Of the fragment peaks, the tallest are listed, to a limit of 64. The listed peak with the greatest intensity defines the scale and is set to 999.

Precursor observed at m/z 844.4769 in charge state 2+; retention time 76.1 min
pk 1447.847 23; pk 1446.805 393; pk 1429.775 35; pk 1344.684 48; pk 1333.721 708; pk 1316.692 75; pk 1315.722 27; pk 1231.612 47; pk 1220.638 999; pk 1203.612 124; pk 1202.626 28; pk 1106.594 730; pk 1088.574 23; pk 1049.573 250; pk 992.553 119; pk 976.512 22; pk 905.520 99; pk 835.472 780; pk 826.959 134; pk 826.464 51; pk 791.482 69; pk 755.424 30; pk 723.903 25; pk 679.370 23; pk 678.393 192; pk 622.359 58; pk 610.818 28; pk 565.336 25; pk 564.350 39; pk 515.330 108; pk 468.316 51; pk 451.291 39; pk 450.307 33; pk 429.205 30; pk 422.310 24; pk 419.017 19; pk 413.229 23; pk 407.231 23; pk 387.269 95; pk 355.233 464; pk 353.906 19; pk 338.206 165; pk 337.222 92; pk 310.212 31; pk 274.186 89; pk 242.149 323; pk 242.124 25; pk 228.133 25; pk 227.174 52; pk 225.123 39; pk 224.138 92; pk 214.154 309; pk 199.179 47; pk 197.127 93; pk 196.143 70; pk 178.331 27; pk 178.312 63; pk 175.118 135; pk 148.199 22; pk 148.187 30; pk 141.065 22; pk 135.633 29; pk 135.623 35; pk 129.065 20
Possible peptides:
* QLLLNGGSNLYQIVR: 0.65
* QLLLNGGSNLYQLVR: 0.35
Leucine and isoleucine cannot be told apart here.
Neutral mass: 1686.939 Da
Assigned peaks for the leading candidate:
pk 1447.847 23 [none]; pk 1446.805 393 [y13]; pk 1429.775 35 [y13-NH3]; pk 1344.684 48 [none]; pk 1333.721 708 [y12]; pk 1316.692 75 [y12-NH3]; pk 1315.722 27 [y12-H2O]; pk 1231.612 47 [none]; pk 1220.638 999 [y11]; pk 1203.612 124 [y11-NH3]; pk 1202.626 28 [y11-H2O]; pk 1106.594 730 [y10]; pk 1088.574 23 [y10-H2O]; pk 1049.573 250 [y9]; pk 992.553 119 [y8]; pk 976.512 22 [none]; pk 905.520 99 [y7]; pk 835.472 780 [prec-H2O²⁺]; pk 826.959 134 [none]; pk 826.464 51 [none]; pk 791.482 69 [y6]; pk 755.424 30 [none]; pk 723.903 25 [y13²⁺]; pk 679.370 23 [b7-NH3]; pk 678.393 192 [y5]; pk 622.359 58 [b6-NH3]; pk 610.818 28 [y11²⁺]; pk 565.336 25 [b5-NH3]; pk 564.350 39 [b5-H2O]; pk 515.330 108 [y4]; pk 468.316 51 [b4]; pk 451.291 39 [b4-NH3]; pk 450.307 33 [b4-H2O]; pk 429.205 30 [none]; pk 422.310 24 [none]; pk 419.017 19 [none]; pk 413.229 23 [none]; pk 407.231 23 [none]; pk 387.269 95 [y3]; pk 355.233 464 [b3]; pk 353.906 19 [none]; pk 338.206 165 [b3-NH3]; pk 337.222 92 [b3-H2O]; pk 310.212 31 [none]; pk 274.186 89 [y2]; pk 242.149 323 [b2]; pk 242.124 25 [none]; pk 228.133 25 [int LN]; pk 227.174 52 [int LL]; pk 225.123 39 [b2-NH3]; pk 224.138 92 [b2-H2O]; pk 214.154 309 [a2]; pk 199.179 47 [int LL-CO]; pk 197.127 93 [none]; pk 196.143 70 [none]; pk 178.331 27 [none]; pk 178.312 63 [none]; pk 175.118 135 [y1]; pk 148.199 22 [none]; pk 148.187 30 [none]; pk 141.065 22 [none]; pk 135.633 29 [none]; pk 135.623 35 [none]; pk 129.065 20 [none]

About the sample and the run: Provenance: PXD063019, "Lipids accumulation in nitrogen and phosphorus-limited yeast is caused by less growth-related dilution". The study covers Yarrowia lipolytica and Rhodotorula toruloides. Recorded for this sample: strain: IFO0880; material: cells; method: label-free data-dependent acquisition, Orbitrap Fusion Lumos. The sample was digested using trypsin. Fragmentation method: HCD.